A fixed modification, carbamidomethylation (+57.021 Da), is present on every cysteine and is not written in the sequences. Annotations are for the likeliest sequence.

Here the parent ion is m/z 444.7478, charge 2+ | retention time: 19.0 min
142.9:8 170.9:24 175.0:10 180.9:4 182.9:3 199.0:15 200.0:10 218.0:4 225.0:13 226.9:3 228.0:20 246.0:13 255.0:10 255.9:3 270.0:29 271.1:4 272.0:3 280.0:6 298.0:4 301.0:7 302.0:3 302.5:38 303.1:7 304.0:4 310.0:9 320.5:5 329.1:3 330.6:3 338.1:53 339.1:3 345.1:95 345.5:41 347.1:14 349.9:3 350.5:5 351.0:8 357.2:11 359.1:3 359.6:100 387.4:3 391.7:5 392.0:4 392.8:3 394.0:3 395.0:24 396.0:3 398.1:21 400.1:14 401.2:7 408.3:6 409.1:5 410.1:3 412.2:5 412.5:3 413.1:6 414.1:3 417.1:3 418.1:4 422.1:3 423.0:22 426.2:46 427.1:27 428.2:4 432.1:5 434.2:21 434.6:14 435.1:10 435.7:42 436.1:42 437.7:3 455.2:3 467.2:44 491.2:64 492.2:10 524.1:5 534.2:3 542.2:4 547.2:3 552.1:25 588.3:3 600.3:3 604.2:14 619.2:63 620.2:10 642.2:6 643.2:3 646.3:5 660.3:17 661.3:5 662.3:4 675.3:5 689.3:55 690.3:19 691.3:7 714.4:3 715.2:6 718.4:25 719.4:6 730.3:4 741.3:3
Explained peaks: 170.9 -> b2, 175.0 -> y1, 228.0 -> y2-H2O, 246.0 -> y2 or y5^2, 270.0 -> b3, 329.1 -> y3-H2O, 347.1 -> y3, 359.6 -> y7^2, 398.1 -> b4, 417.1 -> y4-NH3, 434.2 -> y4, 435.7 -> precursor-H2O^2, 455.2 -> b5, 491.2 -> y5, 492.2 -> y5 13C, 542.2 -> b6, 619.2 -> y6, 620.2 -> y6 13C, 714.4 -> b8, 718.4 -> y7, 719.4 -> y7 13C
Proposed peptide: GIVQGSTAR (0.99)
Formula: C36H65N13O13
Monoisotopic mass: 887.4825 Da
Error: -1.6 ppm
Matched intensity: 35%
Residues the ladder does not order: G1-I2, T7-A8

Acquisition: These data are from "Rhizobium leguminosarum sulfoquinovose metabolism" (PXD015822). The sample was sourced from Rhizobium cf. leguminosarum. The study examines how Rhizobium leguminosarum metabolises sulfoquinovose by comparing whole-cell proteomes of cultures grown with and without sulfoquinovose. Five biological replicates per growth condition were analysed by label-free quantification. Conditions of this sample: material: whole cell lysate; treatment: sulfoquinovose. The protease used was trypsin. Precursors were fragmented using CID; instrument: LTQ Orbitrap Elite. Fragment masses are of low resolution, good to about 0.5 m/z.